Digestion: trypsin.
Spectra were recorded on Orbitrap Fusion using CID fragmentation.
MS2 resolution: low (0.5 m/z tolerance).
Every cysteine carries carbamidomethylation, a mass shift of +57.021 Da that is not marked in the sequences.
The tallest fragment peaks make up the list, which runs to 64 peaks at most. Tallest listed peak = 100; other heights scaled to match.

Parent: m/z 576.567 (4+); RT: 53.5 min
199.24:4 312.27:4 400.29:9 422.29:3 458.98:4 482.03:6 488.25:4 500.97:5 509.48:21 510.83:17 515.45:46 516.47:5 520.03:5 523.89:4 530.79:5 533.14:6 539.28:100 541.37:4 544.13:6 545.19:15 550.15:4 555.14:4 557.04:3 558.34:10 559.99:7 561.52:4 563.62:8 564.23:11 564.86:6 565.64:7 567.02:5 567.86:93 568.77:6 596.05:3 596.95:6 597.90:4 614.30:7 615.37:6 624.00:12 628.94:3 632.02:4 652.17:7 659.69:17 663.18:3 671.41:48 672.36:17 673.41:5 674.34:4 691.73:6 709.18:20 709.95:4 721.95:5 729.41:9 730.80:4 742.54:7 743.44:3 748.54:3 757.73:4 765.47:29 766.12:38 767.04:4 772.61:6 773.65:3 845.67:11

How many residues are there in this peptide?
Residues: 22.

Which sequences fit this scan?
HPKPAPDVYLLAASTAGVDPQR (99%)

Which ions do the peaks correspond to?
{"400.29": "y3", "515.45": "y4", "516.47": "y4 iso1", "545.19": "b16^3", "564.23": "b17^3", "614.30": "y5", "671.41": "y6", "672.36": "y6 iso1", "742.54": "y7", "845.67": "b17^2"}

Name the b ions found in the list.
b16 and b17.

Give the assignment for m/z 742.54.
m/z 742.54 is labelled y7, which refers to the last 7 residues (AGVDPQR), charge 1+.